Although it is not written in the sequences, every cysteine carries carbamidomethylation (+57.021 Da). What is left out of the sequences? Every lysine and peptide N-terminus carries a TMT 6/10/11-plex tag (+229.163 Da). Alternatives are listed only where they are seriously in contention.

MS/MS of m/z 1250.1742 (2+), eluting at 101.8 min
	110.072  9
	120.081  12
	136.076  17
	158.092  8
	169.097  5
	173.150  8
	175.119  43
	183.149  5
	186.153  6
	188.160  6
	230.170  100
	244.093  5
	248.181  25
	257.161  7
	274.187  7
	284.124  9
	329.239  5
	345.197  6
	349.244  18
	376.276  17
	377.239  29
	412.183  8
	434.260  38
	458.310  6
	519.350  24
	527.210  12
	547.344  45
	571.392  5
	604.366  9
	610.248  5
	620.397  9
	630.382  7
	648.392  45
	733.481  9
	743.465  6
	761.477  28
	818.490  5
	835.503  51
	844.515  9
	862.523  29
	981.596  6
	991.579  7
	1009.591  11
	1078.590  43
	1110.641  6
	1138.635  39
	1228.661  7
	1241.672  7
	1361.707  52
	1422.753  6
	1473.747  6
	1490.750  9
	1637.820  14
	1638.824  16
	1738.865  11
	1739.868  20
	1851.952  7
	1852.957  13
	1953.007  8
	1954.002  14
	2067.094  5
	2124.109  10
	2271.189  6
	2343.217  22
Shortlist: {"FGLTLTFEPADQDTYLAIVR": "99%"}
Molecular formula: C113[13C]4H180N25[15N]O34
Precursor mass error: +3.1 ppm
Cleavages seen: 14 of 19
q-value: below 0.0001
Stretches of unproven order: P9-D11, Q12-D13, T14-Y15, A17-I18
Fragment matches:
  175.119 y1
  274.187 y2
  458.310 y4
  571.392 y5
  835.503 y7
  1078.590 y9
  1361.707 y12
  1490.750 y13
  1637.820 y14
  1738.865 y15
  1851.952 y16
  1953.007 y17
  377.239 b1
  434.260 b2
  547.344 b3
  648.392 b4
  761.477 b5
  862.523 b6
  1009.591 b7
  1138.635 b8
  158.092 y1-NH3
  257.161 y2-NH3
  630.382 b4-H2O
  743.465 b5-H2O
  844.515 b6-H2O
  991.579 b7-H2O
  349.244 a1
  519.350 a3
  620.397 a4
  733.481 a5
  981.596 a7
  1110.641 a8
  169.097 internal PA
  244.093 internal DQ
  284.124 internal PAD
  412.183 internal PADQ
  527.210 internal PADQD
  120.081 immonium F
  136.076 immonium Y
  230.170 tag ion
  1638.824 y14 13C
  1739.868 y15 13C
  1852.957 y16 13C
  1954.002 y17 13C

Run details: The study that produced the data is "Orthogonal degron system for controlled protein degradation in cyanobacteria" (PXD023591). Sample from Synechococcus elongatus PCC 7942 = FACHB-805. The sample: strain: PCC 7942; method: TMT labelling, nanoLC-MS/MS Q Exactive HF-X, HCD DDA; mixed conditions: uninduced, 2 h induced, 4 h induced degron system (3 replicates each). Enzyme: trypsin.